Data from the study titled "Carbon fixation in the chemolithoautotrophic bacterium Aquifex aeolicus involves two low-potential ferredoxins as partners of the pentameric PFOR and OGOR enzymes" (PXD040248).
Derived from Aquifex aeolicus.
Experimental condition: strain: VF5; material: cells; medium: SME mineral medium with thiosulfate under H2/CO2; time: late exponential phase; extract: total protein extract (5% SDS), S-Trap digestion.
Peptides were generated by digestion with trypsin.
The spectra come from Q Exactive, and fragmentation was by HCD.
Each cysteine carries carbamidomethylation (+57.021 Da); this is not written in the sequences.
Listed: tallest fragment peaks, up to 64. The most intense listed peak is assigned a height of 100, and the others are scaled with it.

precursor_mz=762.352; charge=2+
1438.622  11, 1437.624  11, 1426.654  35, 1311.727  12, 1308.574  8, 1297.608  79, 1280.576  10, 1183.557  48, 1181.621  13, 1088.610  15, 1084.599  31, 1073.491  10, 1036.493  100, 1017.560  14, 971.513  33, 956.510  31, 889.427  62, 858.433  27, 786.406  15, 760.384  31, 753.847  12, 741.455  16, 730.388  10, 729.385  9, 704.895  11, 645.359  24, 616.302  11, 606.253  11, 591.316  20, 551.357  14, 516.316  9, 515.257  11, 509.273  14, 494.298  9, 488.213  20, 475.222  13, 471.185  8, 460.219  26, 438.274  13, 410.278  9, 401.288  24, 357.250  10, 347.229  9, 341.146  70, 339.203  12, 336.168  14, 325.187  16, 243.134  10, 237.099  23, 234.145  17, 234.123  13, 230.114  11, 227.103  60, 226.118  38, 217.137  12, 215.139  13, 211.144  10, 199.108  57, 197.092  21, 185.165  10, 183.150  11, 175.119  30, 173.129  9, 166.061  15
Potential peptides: {"PENFFEDEDLIR": 0.99}
Mods: none
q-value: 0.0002
From protein: DNA-directed RNA polymerase subunit beta (rpoB, O67762)
Protein's organism: Aquifex aeolicus
Residues whose order the peaks leave open: none
Ion assignments:
175.119,y1
199.108,a2
227.103,b2
341.146,b3
401.288,y3
460.219,a4
471.185,b4-NH3
488.213,b4
516.316,y4
645.359,y5
753.847,p-NH3 2+
760.384,y6
889.427,y7
1036.493,y8
1183.557,y9
1280.576,y10-NH3
1297.608,y10
1426.654,y11